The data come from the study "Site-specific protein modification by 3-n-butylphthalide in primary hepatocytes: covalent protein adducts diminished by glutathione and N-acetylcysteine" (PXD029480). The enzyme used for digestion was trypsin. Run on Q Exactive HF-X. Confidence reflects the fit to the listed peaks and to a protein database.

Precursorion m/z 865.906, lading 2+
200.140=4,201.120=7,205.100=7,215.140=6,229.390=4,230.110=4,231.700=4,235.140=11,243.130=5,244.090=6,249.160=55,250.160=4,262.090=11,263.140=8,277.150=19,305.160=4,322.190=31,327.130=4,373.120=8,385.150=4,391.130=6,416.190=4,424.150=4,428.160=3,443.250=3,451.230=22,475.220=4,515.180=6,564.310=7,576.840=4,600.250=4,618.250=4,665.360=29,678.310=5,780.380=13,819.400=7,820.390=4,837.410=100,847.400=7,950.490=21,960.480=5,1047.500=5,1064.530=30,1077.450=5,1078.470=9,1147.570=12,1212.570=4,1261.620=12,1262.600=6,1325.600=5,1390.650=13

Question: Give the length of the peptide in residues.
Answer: 14 residues long.

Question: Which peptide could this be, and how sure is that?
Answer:
  YLENM[+15.9949]NIGDTIEFR [99%]

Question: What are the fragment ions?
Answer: 215.14 = internal TI, 244.09 = internal EN, 249.16 = a2, 277.15 = b2, 305.16 = y2-NH3, 322.19 = y2, 451.23 = y3, 564.31 = y4, 665.36 = y5, 780.38 = y6, 819.40 = y7-H2O, 820.39 = y7-NH3, 837.41 = y7, 950.49 = y8, 1047.50 = y9-NH3, 1064.53 = y9, 1147.57 = y10-CH4SO, 1325.60 = y11, 1390.65 = y12-CH4SO

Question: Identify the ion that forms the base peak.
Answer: m/z 837.410, ion y7, the last 7 residues (GDTIEFR), charge 1+.

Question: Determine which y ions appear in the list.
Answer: y2, y3, y4, y5, y6, y7, y8, y9 and y11.